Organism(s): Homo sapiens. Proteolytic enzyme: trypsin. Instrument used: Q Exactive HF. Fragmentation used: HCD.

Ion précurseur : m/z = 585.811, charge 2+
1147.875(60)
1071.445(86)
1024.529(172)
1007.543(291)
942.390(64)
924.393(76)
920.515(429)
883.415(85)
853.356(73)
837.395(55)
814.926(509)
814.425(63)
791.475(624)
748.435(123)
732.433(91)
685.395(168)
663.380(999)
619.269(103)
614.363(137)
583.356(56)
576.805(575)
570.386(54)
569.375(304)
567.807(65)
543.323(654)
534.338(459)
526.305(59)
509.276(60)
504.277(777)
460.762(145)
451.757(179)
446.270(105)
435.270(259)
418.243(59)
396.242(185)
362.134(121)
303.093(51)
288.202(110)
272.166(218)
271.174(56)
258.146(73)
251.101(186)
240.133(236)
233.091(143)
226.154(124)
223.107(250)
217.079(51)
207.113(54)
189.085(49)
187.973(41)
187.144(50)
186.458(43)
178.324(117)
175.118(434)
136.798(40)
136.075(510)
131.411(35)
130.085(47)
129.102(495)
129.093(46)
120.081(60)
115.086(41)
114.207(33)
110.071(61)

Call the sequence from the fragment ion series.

The 2+ precursor at m/z 585.811 corresponds to a neutral mass of 1169.607 Da.

y ions read from the C-terminal end; the starting point is water plus a proton (19.018):
y1 175.118: +156.100 = R
y2 288.202: +113.084 = L/I
y3 435.270: +147.068 = F
y4 534.338: +99.068 = V
y5 663.380: +129.042 = E
y6 791.475: +128.095 = K
y7 920.515: +129.040 = E
y8 1007.543: +87.028 = S
Spacing between the final y ion and MH+: 163.07 = Y

The b ions, taken from the N-terminus, build up from a proton (1.007):
b2 251.101: +250.094 = perhaps C + F, or S + Y (order unknown)
b ion 883.415: +632.314 = a gap, not read here
Last b ion to whole peptide (MH+, less water): 269.19 = perhaps L/I + R (order unknown)

The peptide YSEKEVFIR is the match, with a theoretical mass of 1169.608 Da. These steps cannot tell L from I.

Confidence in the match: almost certain
Fragment matches: imm. F = 120.081; imm. Y = 136.075; y1+ = 175.118; SE-CO internal = 189.085; SE internal = 217.079; a2+ = 223.107; b2-H2O+ = 233.091; EK-H2O internal = 240.133; b2+ = 251.101; EK internal = 258.146; y2-NH3+ = 271.174; y2+ = 288.202; b3-H2O+ = 362.134; y6++ = 396.242; y3-NH3+ = 418.243; y3+ = 435.270; y7-H2O++ = 451.757; y7++ = 460.762; y8++ = 504.277; y4+ = 534.338; precursor-H2O++ = 576.805; b5-H2O+ = 619.269; y5+ = 663.380; y6+ = 791.475; b7+ = 883.415; y7+ = 920.515; y8+ = 1007.543